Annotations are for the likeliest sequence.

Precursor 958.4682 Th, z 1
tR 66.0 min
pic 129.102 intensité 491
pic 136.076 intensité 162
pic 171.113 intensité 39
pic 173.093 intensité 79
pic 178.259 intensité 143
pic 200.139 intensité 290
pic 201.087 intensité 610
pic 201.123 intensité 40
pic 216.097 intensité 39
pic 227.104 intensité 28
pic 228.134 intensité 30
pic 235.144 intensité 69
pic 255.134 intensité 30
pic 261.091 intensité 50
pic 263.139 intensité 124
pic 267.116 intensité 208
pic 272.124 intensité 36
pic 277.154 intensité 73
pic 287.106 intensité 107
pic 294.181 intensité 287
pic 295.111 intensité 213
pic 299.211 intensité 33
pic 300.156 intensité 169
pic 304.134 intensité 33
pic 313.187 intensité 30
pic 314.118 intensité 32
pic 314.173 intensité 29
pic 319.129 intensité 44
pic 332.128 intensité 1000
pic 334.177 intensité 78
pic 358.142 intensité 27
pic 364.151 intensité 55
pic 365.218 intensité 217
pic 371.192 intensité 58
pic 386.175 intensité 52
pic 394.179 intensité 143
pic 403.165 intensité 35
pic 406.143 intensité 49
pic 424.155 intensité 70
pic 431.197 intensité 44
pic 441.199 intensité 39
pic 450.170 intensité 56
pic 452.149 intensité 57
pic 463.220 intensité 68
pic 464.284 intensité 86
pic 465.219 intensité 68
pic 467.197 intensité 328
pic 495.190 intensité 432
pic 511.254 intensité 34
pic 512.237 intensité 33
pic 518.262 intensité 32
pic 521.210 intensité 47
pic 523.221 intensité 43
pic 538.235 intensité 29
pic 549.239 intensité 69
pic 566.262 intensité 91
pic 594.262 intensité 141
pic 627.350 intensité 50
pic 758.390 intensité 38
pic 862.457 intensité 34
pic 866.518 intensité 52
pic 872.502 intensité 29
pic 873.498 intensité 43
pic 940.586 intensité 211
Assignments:
| m/z | ion |
|---|---|
| 294.181 | y_2 +KF |
| 365.218 | y_3 +A |
| 464.284 | y_4 +V |
| 627.350 | y_5 +Y |
| 758.390 | y_6 +M |
| 201.087 | b_2 +AE |
| 332.128 | b_3 +M |
| 495.190 | b_4 +Y |
| 594.262 | b_5 +V |
| 173.093 | a_2 |
| 304.134 | a_3 |
| 467.197 | a_4 |
| 566.262 | a_5 |
| 171.113 | int(VA) |
| 200.139 | int(AK) |
| 235.144 | int(YV-CO) |
| 261.091 | int(EM) |
| 263.139 | int(YV) |
| 267.116 | int(MY-CO) |
| 295.111 | int(MY) |
| 334.177 | int(YVA) |
| 394.179 | int(MYV) |
| 406.143 | int(EMY-H2O) |
| 424.155 | int(EMY) |
| 465.219 | int(MYVA) |
| 523.221 | int(EMYV) |
| 136.076 | immonium Y |
Interpretation: AEMYVAKF - high
Modified residues: none; Theoretical neutral mass: 957.4630 Da; Error: -2.2 ppm; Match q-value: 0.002; Protein: Elongation factor 2 (EEF2, P13639); Residues: 229-236; Taxon: Homo sapiens; Precursor neutral mass: 957.461 Da; Order not shown by the fragments: A1-E2, K7-F8

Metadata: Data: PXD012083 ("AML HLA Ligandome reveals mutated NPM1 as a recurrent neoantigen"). The origin of the sample is Homo sapiens. The sample: clinical group: acute myeloid leukemia; extract: HLA-bound peptides (immunoprecipitation). The analysis was done without digesting the sample with a protease. Precursors were fragmented using HCD.